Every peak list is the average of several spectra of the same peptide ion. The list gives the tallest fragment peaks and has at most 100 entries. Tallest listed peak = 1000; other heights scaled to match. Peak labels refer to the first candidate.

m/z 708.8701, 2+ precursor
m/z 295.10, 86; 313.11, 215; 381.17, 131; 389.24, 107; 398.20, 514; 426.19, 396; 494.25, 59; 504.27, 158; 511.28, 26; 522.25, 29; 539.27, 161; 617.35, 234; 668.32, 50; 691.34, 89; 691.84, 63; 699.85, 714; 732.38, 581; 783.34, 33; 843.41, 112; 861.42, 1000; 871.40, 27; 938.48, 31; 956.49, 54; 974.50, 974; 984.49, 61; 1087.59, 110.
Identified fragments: 389.24 -> y3 +TLR | 504.27 -> y4 +D | 617.35 -> y5 +L | 732.38 -> y6 +D | 861.42 -> y7 +E | 974.50 -> y8 +L | 1087.59 -> y9 +I | 843.41 -> y7-H2O | 956.49 -> y8-H2O | 313.11 -> b3-NH3 | 426.19 -> b4-NH3 | 539.27 -> b5-NH3 | 668.32 -> b6-NH3 | 783.34 -> b7-NH3 | 699.85 -> precursor-H2O++
Assignment: QSNILEDLDTLR
Probability correct: 99%
Explained intensity: 81%
Order taken from the database: Q1-N3, T10-R12

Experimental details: Taxonomy: Zea mays. Fragmentation type: CID.